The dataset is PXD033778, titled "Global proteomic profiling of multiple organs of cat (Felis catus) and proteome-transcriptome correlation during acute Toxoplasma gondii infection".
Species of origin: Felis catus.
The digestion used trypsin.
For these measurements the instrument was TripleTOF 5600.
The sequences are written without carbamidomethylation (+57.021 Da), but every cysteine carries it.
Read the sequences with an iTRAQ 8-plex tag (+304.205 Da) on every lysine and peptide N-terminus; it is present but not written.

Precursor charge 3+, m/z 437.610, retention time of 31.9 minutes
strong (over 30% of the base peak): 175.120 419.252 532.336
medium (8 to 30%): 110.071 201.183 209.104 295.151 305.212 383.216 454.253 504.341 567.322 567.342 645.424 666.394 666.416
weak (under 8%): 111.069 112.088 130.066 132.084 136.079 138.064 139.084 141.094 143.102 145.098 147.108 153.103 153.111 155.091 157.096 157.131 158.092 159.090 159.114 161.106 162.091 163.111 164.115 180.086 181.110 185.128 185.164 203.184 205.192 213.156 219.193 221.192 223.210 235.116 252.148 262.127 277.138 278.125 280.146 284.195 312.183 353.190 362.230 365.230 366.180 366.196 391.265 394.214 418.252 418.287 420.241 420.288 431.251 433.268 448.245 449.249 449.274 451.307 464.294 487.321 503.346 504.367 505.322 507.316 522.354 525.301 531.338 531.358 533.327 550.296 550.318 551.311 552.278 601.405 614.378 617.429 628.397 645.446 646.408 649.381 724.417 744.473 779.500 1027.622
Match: NLLVLAAHR (prob. 0.99)
Protein: Ubiquitin-like modifier-activating enzyme ATG7 (CPT2, A0ABI7XJM3); Protein positions: 353-361; Species: Felis catus; Measured neutral mass: 1309.808 Da; Order not shown by the fragments: none
Labelled peaks: 175.120 (y1), 312.183 (y2), 383.216 (y3), 454.253 (y4), 567.342 (y5), 666.394 (y6), 779.500 (y7), 419.252 (b1), 532.336 (b2), 645.424 (b3), 158.092 (y1-NH3), 295.151 (y2-NH3), 550.318 (y5-NH3), 649.381 (y6-NH3), 628.397 (b3-NH3), 391.265 (a1), 504.341 (a2), 617.429 (a3), 181.110 (internal AH-CO), 185.128 (internal LA), 209.104 (internal AH), 284.195 (internal VLA), 110.071 (Imm-H), 112.088 (Imm-R-NH3), 305.212 (intact tag)